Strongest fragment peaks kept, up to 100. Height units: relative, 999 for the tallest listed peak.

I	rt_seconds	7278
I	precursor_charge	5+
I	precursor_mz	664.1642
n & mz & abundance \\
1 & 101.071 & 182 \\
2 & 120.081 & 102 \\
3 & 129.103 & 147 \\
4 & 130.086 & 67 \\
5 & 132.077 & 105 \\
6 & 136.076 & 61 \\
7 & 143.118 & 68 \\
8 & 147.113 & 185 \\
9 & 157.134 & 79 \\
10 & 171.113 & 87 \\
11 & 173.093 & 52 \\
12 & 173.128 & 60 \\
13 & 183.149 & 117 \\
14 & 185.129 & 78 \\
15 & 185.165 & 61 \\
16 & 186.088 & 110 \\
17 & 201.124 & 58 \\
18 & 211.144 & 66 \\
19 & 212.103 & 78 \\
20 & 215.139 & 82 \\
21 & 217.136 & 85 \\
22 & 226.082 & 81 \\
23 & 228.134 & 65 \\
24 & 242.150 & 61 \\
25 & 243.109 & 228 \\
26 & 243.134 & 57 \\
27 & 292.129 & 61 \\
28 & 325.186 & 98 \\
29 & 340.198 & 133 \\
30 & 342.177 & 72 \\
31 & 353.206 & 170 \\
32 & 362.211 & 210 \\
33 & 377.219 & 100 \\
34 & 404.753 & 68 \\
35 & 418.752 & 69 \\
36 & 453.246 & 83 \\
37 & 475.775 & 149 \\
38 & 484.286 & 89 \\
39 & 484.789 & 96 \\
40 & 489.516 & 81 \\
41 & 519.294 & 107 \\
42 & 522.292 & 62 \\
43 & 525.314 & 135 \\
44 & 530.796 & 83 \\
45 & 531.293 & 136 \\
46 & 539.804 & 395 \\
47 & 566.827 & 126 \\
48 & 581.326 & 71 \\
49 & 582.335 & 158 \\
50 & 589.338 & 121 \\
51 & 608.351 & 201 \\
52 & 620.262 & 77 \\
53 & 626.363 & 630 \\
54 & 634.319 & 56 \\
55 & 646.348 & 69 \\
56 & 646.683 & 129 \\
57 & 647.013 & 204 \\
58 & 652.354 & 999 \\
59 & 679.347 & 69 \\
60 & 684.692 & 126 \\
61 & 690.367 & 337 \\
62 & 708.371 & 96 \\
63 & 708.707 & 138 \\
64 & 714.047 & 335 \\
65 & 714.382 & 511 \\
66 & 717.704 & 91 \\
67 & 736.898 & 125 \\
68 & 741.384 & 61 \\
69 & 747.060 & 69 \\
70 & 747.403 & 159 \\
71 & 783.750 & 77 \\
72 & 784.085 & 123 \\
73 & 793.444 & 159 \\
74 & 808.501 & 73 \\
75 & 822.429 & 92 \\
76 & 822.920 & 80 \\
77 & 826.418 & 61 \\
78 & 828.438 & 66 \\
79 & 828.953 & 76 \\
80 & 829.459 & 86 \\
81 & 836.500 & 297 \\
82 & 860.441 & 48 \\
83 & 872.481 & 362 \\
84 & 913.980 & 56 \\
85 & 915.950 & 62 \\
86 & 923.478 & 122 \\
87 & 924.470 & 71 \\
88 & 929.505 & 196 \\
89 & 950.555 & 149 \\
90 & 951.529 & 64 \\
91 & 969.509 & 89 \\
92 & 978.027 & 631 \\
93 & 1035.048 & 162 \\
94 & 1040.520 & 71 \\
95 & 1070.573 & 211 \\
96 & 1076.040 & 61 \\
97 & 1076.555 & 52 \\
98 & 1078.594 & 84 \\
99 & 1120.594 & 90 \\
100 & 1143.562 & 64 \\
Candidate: PRTVATPLNQVANPNSAIFGGARPREEVVQK, 99%
Modifications: none
Chemical formula: C144H238N46O44
Theoretical neutral mass: 3315.7800 Da
Precursor mass error: +1.4 ppm
Explained intensity: 66%
Protein match: Eukaryotic translation initiation factor 4H (EIF4H, Q15056)
Location: 215-245
Organism: Homo sapiens
Order not shown by the fragments: P1-A5, S16-A17, F19-Q30
Assigned peaks: 147.113 y_1 | 736.898 y_13++ | 793.444 y_14++ | 872.481 y_16++ | 929.505 y_17++ | 978.027 y_18++ | 652.354 y_18+++ | 1035.048 y_19++ | 690.367 y_19+++ | 1070.573 y_20++ | 714.047 y_20+++ | 525.314 b_5 | 626.363 b_6 | 362.211 b_7++ | 836.500 b_8 | 418.752 b_8++ | 475.775 b_9++ | 1078.594 b_10 | 539.804 b_10++ | 589.338 b_11++ | 129.103 y_1-H2O | 130.086 y_1-NH3 | 969.509 y_18-NH3++ | 608.351 b_6-H2O | 353.206 b_7-H2O++ | 530.796 b_10-H2O++ | 531.293 b_10-NH3++ | 822.429 b_16-NH3++ | 808.501 a_8 | 143.118 VA-CO internal | 157.134 AI-CO internal | 171.113 VA internal | 173.093 AT internal | 173.128 TV-CO internal | 183.149 PL-CO internal | 185.129 AI internal | 186.088 AN internal | 201.124 TV internal | 211.144 PL internal | 212.103 NP internal | 228.134 LN internal | 243.109 NQ internal | 325.186 PLN internal | 342.177 NQV internal | 453.246 PLNQ internal | 101.071 Q immonium | 120.081 F immonium | 714.382 y_20+++ 13C

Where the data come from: Organism of origin: Homo sapiens. Sample conditions: method: Q Exactive, LC-MS/MS. Digestion protease: trypsin. Fragmentation | HCD.